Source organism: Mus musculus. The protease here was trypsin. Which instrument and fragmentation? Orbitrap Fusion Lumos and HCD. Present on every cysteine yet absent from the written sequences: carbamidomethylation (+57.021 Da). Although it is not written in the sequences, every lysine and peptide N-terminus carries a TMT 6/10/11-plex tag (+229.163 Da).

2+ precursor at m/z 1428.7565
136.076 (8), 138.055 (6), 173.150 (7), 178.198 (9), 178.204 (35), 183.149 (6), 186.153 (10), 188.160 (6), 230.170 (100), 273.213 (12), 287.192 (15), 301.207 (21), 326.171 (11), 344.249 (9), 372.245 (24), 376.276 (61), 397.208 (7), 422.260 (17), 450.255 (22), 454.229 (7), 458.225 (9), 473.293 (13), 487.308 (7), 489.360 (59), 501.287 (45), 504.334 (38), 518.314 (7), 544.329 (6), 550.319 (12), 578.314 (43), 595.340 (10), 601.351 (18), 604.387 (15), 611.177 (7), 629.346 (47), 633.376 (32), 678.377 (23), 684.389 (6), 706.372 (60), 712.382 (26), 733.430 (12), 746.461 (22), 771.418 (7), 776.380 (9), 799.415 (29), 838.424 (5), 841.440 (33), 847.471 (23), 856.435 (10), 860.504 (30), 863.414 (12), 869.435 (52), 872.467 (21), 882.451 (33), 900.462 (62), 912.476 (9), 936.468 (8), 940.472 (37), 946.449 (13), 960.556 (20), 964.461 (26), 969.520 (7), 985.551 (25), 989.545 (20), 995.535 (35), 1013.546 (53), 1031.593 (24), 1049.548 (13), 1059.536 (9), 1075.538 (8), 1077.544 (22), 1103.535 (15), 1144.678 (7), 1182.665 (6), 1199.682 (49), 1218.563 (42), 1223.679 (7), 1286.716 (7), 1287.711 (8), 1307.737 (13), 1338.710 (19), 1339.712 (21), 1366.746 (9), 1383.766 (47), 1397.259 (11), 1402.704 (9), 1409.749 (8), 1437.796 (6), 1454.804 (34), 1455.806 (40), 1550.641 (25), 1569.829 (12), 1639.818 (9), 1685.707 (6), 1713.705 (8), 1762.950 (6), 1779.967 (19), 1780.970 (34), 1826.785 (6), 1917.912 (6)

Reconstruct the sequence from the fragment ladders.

The 2+ precursor ion, m/z 1428.7565, has neutral mass 2855.498 Da.

Take water plus a proton (19.018) as the start and read the y series from the C-terminus:
y1 376.276: +357.258 = K(+229.16)
y2 504.334: +128.058 = Q
y3 633.376: +129.042 = E
y4 746.461: +113.085 = L/I
y5 860.504: +114.043 = N
y6 989.545: +129.041 = E
y8 1199.682: +210.137 = maybe L/I + P; order not shown
y9 1286.716: +87.034 = S
y10 1383.766: +97.050 = P
y11 1454.804: +71.038 = A
y12 1569.829: +115.025 = D
y14 1779.967: +210.138 = maybe L/I + P; order not shown
The whole peptide (MH+) lies 1076.54 above the last y ion, matching unidentified residues

b fragments, read from the N-terminus, starting with one proton (1.007):
b1 301.207: +300.200 = A with the terminal +229.16
b2 372.245: +71.038 = A
b3 501.287: +129.042 = E
b4 629.346: +128.059 = Q
b5 776.380: +147.034 = M(+15.99)
b6 863.414: +87.034 = S
b7 964.461: +101.047 = T
b8 1077.544: +113.083 = L/I
b 1402.704: +325.160 = unidentified residues

Putting the steps together: AAEQM(+15.99)STL(210.138 Da)DAPS(210.137 Da)ENLEQK. This is not a full sequence. Each L may be isoleucine.

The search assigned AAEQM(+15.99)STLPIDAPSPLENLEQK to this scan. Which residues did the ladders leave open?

210.138 = PI (calculated 210.137)
210.137 = PL (calculated 210.137)
Its calculated mass is 2855.499 Da, and the precursor gives 2855.498.

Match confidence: near certain, 99%
Assignments: y1 +K 376.276, y2 +Q 504.334, y3 +E 633.376, y4 +L 746.461, y5 +N 860.504, y6 +E 989.545, y8 +PL 1199.682, y9 +S 1286.716, y10 +P 1383.766, y11 +A 1454.804, y12 +D 1569.829, y14 +PI 1779.967, b1 +A 301.207, b2 +A 372.245, b3 +E 501.287, b4 +Q 629.346, b5 +M(+15.99) 776.380, b6 +S 863.414, b7 +T 964.461, b8 +L 1077.544, b11 +PID 1402.704, y2-NH3 487.308, y8-NH3 1182.665, y10-NH3 1366.746, y14-NH3 1762.950, b5-CH4SO 712.382, b6-CH4SO 799.415, b7-CH4SO 900.462, b7-H2O 946.449, b8-CH4SO 1013.546, b8-H2O 1059.536, b10-CH4SO 1223.679, b11-CH4SO 1338.710, b12-CH4SO 1409.749, b14-H2O 1639.818, a1 273.213, a2 344.249, a3 473.293, a4 601.351, a7 936.468, a8 1049.548, internal-PID 326.171, internal-PIDA 397.208, internal-PLEN 454.229, tag ion 230.170, y9 13C 1287.711, b11-CH4SO 13C 1339.712, y11 13C 1455.806, y14 13C 1780.970